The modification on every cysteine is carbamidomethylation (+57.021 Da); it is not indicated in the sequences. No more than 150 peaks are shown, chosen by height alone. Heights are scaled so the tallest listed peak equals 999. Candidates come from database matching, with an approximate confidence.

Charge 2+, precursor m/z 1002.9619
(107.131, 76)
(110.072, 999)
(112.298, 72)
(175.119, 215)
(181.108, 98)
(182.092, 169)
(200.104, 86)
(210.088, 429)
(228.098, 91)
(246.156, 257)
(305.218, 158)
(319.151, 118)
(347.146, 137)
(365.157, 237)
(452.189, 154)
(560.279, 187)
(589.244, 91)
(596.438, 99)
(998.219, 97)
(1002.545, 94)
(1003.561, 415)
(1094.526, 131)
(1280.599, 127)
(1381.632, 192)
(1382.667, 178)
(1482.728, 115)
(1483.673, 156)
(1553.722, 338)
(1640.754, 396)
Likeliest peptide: (+42.01)-NAHSATTWSGQYVGGAEAR
Chance of being right: 85%
Lower-ranked matches: something else - 15%
Modified residues: acetylation on the N-terminus
Molecular formula: C85H125N27O30
Calculated mass: 2003.9086 Da
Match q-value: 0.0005
From protein: Streptavidin (P22629)
Protein positions: 109-127
Precursor neutral mass: 2003.909 Da
Fragment matches: 110.072 -> Imm-H, 175.119 -> y1, 200.104 -> a2, 210.088 -> b2-18, 228.098 -> b2, 246.156 -> y2, 347.146 -> b3-18, 365.157 -> b3, 452.189 -> b4, 560.279 -> y6, 1094.526 -> y11, 1280.599 -> y12, 1381.632 -> y13, 1553.722 -> y15, 1640.754 -> y16

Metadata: The sample was taken from Cupriavidus necator H16. Conditions of this sample: strain: Re2058/pCB113 (derived from H16); material: promoter pull-down eluate from crude protein extract; medium: mineral salts medium with canola oil and urea; treatment: promoter DNA pull-down. The peptides come from proteins digested with trypsin. These spectra were measured on Q Exactive HF. These are deconvoluted peaks, so an ion of higher charge, the precursor included, can appear at its 1+ m/z.